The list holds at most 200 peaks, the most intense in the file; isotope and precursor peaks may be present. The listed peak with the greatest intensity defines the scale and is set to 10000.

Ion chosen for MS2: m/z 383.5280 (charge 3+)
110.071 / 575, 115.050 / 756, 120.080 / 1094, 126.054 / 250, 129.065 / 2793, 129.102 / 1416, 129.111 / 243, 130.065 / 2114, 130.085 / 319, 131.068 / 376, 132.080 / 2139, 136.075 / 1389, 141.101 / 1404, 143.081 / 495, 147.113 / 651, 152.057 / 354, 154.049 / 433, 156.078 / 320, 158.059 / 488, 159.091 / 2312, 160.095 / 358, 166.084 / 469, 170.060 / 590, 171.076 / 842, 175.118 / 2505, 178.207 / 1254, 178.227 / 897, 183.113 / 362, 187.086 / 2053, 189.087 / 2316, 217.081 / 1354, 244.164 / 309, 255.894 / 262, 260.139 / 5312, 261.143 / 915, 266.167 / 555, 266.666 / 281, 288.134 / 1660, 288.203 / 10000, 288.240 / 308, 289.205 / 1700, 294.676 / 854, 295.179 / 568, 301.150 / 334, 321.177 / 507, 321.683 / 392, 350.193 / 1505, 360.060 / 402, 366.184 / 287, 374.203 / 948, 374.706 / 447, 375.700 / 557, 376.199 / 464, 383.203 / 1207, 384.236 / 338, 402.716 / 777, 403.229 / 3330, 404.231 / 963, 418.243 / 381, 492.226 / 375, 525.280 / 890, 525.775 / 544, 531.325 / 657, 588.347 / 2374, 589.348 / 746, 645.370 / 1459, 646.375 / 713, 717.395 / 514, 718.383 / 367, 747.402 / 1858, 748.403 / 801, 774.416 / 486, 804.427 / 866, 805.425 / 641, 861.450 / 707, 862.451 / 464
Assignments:
* 175.118 = y1
* 288.203 = y2
* 403.229 = y3
* 645.370 = y4
* 774.416 = y5
* 861.450 = y6
* 288.134 = b2
* 260.139 = a2
* 159.091 = imm(W)
* 160.095 = imm(W)+i
* 261.143 = a2+i
* 289.205 = y2+i
* 404.231 = y3+i
* 646.375 = y4+i
* 862.451 = y6+i
Peptide candidates:
#1 TWSEK[GG]DLR (confident)
Mods: a diglycine remnant of ubiquitin on K5
Chemical formula: C49H77N15O17
Precursor mass error: -0.0 ppm
Intensity explained: 40%
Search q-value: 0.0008
Source protein: CUGBP Elav-like family member 1 (CELF1, Q92879)
Residues: 26-33
Order not shown by the fragments: T1-W2

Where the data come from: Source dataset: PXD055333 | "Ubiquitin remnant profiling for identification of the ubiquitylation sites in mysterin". The sample under study is from Homo sapiens. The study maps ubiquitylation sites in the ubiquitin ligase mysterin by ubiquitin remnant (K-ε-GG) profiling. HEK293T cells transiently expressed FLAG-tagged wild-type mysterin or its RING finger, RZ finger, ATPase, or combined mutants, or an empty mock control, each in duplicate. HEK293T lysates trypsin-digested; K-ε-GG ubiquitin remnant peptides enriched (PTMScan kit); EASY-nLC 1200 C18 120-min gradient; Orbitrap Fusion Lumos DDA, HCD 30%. The sample: strain: HEK293T; material: cells; genotype: mysterin wild type overexpression; extract: K-ε-GG ubiquitin remnant peptide enrichment. The protease here was trypsin. Instrument: Orbitrap Fusion Lumos; fragmentation: HCD.